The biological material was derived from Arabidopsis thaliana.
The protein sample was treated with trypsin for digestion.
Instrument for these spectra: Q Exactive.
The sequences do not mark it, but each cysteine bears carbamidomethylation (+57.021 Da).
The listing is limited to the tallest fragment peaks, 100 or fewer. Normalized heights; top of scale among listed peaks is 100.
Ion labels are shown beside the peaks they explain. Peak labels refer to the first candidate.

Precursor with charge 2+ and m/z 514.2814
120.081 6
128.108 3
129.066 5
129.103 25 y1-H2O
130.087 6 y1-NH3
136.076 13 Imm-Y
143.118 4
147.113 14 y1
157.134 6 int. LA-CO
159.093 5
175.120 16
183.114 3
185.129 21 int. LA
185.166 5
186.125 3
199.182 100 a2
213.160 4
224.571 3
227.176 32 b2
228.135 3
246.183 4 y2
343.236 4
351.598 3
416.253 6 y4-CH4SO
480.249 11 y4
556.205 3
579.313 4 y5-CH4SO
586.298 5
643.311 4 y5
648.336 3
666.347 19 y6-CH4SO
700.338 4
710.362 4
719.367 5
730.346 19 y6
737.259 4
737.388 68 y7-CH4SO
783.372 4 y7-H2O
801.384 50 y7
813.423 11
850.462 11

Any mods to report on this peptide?
Yes, it is modified: oxidation on M7.

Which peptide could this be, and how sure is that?
LLASYSM[+15.9949]VK (very high, 99%)

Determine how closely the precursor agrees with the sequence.
Calc. m/z 514.2783, error +6.1 ppm.